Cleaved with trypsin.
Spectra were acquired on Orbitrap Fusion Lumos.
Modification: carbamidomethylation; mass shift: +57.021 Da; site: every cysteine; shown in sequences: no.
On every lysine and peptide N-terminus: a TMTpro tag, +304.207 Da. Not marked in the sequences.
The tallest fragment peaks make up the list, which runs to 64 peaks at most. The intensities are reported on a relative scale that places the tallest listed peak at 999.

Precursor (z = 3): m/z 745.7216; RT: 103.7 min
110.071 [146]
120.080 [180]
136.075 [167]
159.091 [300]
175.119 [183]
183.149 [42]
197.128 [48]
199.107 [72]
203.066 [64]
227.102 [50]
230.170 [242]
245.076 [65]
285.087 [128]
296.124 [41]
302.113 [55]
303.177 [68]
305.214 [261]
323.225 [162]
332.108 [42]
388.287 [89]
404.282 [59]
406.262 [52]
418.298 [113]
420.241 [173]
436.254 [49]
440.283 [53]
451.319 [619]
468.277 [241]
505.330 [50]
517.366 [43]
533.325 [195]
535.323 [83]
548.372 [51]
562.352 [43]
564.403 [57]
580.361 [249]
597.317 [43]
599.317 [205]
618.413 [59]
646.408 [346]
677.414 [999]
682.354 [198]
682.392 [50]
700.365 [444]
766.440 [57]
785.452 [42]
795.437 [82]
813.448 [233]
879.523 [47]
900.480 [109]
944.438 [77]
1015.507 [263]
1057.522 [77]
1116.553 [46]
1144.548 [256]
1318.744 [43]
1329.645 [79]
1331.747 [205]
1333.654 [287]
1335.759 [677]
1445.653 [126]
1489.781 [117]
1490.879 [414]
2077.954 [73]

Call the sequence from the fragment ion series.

The 3+ precursor at m/z 745.7216 corresponds to a neutral mass of 2234.143 Da.

y series (read from the C-terminus; start 19.018, water plus a proton):
y1 451.319: +432.301 = K(+304.21)
y2 580.361: +129.042 = E
y3 677.414: +97.053 = P
Step from the last y ion to MH+: 1557.74 = a stretch that the mass alone does not identify

Starting from a proton (1.007), the b series reads from the N-terminus:
b1 468.277: +467.270 = Y with the terminal +304.21
b2 599.317: +131.040 = M
b3 700.365: +101.048 = T
b4 813.448: +113.083 = L/I
b5 900.480: +87.032 = S
b6 1015.507: +115.027 = D
b7 1144.548: +129.041 = E
b9 1445.653: +301.105 = a gap, perhaps D + W

Joining the ladders at b 1445.653 and y 677.414: 113.09 = L/I

Together the steps give YMTLSDE[301.105 Da]LPEK, with each open stretch written as its mass. Each L may be isoleucine.

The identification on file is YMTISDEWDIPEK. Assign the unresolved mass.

WD accounts for the 301.105 gap (calc. 301.106).
Calculated mass 2234.143 Da; observed 2234.143 Da.

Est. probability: 99%
Fragment matches: Y immonium (136.08), W immonium (159.09), internal-PE-CO (199.11), internal-SD (203.07), internal-PE (227.10), internal-DE (245.08), internal-WD (302.11), tag ion (305.21), internal-SDE (332.11), a1 (440.28), y1 (451.32), b1 (468.28), y2-H2O (562.35), y2 (580.36), b2 (599.32), y3 (677.41), b3-H2O (682.35), b3 (700.37), a4 (785.45), b4-H2O (795.44), b4 (813.45), b5 (900.48), b6 (1015.51), a7 (1116.55), b7 (1144.55), b9 (1445.65)